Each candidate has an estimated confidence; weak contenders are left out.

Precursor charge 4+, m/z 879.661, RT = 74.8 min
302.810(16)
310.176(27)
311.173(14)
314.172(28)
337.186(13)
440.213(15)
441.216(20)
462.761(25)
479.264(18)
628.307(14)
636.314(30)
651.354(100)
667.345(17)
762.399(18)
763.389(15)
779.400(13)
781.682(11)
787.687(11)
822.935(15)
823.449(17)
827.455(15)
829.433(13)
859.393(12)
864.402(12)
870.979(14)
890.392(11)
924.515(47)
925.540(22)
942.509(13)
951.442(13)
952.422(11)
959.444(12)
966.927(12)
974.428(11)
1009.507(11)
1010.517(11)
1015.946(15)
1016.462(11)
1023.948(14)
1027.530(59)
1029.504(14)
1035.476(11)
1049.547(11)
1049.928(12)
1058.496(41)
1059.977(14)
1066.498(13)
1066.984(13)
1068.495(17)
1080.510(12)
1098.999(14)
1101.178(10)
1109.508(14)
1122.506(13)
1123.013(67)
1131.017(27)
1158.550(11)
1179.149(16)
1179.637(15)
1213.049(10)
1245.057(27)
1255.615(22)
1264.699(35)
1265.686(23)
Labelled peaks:
- y2, 310.18
- y3, 441.22
- y5, 651.35
- y8, 1027.53
- y10(2+), 636.31
- y27(3+), 1101.18
- b3, 314.17
- b18(2+), 1058.50
- b19(2+), 1123.01
- b21(2+), 1245.06
ID: DVVVDLVCYRRNGHNEMDEPM[Oxidation]FTQPLMYK
Probability correct: 0.70
Could also be: DVVVDLVCYRRNGHNEM[Oxidation]DEPMFTQPLMYK (confidence 0.15)
The peaks do not settle the modification site.
Protein: 2-oxoglutarate dehydrogenase complex component E1 (Ogdh, Q60597)

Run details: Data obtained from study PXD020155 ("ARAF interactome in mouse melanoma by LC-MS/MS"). The sample originates from Mus musculus. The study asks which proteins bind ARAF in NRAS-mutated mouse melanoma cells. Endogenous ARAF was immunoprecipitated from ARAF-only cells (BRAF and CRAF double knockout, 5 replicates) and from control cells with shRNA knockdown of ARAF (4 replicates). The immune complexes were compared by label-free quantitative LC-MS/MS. The sample: strain: NRAS-mutated mouse melanoma cells; material: cultured melanoma cells; medium: HAM F-12 with 10% fetal bovine serum; extract: anti-ARAF immunoprecipitation, on-bead tryptic digest. The proteins were cleaved with trypsin. The measurements used Q Exactive HF-X as the mass spectrometer and HCD for fragmentation.